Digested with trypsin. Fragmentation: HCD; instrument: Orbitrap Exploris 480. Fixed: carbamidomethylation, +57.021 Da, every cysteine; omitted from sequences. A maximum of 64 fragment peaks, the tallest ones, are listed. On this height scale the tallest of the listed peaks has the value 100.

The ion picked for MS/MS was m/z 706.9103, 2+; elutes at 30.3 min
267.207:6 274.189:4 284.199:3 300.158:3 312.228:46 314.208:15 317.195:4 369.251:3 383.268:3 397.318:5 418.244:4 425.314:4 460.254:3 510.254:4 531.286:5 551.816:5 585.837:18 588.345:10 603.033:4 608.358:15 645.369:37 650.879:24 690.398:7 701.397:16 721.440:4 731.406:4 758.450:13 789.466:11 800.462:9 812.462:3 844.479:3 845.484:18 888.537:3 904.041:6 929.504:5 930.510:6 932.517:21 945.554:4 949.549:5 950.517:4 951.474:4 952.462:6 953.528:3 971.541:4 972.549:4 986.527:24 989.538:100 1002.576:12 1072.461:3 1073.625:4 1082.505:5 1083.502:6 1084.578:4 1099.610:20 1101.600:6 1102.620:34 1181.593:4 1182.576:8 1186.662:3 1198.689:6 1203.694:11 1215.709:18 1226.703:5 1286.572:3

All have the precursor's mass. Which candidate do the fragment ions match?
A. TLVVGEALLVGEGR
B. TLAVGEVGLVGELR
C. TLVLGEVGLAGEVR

C (TLVLGEVGLAGEVR). For the b and y ions, the match counts are 3 for A, 2 for B and 10 for C.

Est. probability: 99%
Assignments: y2 = 274.189 | b3 = 314.208 | y4 = 460.254 | y5 = 531.286 | y7 = 701.397 | y8 = 800.462 | y9 = 929.504 | y9 iso1 = 930.510 | y10 = 986.527 | y11 = 1099.610 | y12 = 1198.689
Probable second peptide in the scan: VVLIGSSLGGLTAAR, charge 2, m/z 707.42; its peaks: b3 = 312.228 | y3 = 317.195 | y4 = 418.244 | b4 = 425.314 | y6 = 588.345 | y7 = 645.369 | y8 = 758.450 | y9 = 845.484 | y10 = 932.517 | y11 = 989.538 | y12 = 1102.620 | y13 = 1215.709